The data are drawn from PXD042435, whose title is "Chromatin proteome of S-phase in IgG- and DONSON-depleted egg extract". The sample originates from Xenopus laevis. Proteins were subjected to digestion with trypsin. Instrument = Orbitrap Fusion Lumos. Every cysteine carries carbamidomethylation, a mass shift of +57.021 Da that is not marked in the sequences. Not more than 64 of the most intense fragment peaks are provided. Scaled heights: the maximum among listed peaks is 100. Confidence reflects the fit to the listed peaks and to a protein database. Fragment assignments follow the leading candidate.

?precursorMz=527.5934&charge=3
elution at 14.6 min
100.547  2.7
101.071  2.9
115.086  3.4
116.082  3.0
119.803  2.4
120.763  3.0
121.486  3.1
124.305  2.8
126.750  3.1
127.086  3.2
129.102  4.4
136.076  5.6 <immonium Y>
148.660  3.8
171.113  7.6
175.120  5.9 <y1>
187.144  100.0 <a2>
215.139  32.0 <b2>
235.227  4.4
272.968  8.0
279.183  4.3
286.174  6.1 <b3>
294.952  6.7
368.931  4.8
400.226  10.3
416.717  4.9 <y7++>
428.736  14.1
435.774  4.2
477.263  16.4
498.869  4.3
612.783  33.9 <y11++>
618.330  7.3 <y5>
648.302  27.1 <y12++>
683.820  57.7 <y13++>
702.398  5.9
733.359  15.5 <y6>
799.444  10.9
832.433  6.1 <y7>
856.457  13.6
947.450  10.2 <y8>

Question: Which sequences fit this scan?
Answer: {"TLAAGGYDVDKNNSR": "99%"}